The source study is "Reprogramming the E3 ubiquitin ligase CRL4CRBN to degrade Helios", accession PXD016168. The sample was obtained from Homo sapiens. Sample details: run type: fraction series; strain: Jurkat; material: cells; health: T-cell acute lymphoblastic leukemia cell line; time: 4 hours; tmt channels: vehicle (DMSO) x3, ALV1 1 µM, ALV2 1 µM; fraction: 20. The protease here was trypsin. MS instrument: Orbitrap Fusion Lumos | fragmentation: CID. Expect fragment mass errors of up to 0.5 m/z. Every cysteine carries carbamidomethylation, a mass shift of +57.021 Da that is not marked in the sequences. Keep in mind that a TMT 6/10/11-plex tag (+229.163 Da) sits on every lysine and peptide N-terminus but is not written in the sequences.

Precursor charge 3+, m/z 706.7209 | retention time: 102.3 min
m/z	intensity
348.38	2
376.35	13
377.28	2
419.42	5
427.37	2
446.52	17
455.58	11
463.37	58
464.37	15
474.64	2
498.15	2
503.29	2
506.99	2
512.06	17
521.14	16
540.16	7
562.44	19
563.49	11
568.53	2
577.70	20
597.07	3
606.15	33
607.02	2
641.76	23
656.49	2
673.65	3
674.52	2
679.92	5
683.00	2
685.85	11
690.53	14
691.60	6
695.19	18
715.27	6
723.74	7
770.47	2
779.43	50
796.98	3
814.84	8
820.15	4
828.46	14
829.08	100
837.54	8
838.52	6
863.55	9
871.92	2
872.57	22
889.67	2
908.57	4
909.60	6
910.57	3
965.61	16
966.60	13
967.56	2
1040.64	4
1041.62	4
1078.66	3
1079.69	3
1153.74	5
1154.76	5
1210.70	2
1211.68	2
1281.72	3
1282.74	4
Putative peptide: GGHVDLTMLGAM[+15.9949]QVSK
Estimated confidence: 99%
Theoretical neutral mass: 2117.1379 Da
Precursor mass error: +1.4 ppm
Matched intensity: 48%
Bond coverage: 10 of 15
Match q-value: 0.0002
Organism: Homo sapiens
Neutral mass: 2117.141 Da
Residues whose order the peaks leave open: G1-D5, L6-T7
Peak identities:
mz,ion
376.35,y(1)
463.37,y(2)
562.44,y(3)
690.53,y(4)
837.54,y(5)
419.42,y(5) 2+
908.57,y(6)
965.61,y(7)
1078.66,y(8)
348.38,b(5) 2+
909.60,b(7)
455.58,b(7) 2+
1040.64,b(8)
521.14,b(8) 2+
1153.74,b(9)
577.70,b(9) 2+
1210.70,b(10)
606.15,b(10) 2+
1281.72,b(11)
641.76,b(11) 2+
828.46,b(14) 2+
871.92,b(15) 2+
512.06,b(8)-H2O 2+
377.28,y(1) 13C
464.37,y(2) 13C
691.60,y(4) 13C
910.57,b(7) 13C